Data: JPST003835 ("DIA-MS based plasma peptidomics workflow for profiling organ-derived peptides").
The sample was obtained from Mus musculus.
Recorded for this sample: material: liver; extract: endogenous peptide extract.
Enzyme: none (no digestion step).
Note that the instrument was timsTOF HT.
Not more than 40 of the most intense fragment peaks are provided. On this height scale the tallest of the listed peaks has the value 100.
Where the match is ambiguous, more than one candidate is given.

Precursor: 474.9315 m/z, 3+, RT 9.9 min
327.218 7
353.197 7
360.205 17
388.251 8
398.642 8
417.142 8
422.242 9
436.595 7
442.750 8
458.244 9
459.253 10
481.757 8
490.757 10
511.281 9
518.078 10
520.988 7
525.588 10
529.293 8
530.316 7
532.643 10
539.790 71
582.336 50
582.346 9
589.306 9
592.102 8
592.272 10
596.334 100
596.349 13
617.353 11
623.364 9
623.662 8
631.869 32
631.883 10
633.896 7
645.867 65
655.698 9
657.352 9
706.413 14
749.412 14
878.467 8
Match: RAVMAAGARHGLVN
Estimated probability: 0.99
Lower-ranked matches: n/a
Modifications: none
Formula: C59H103N23O16S
Theoretical neutral mass: 1421.7674 Da
Precursor mass error: +3.7 ppm
Bond coverage: 8 of 13
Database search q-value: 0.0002
Protein: Sarcosine dehydrogenase, mitochondrial (Sardh, Q99LB7)
Location: 750-763
Species: Mus musculus
Order not fixed by the main ion series: R1-V3, M4-A5, A6-G7, A8-R9
Annotation:
b3: 327.218
b5: 529.293
b7: 657.352
b9++: 442.750
b10++: 511.281
b11++: 539.790
b12++: 596.334
b13++: 645.867
y7-NH3: 749.412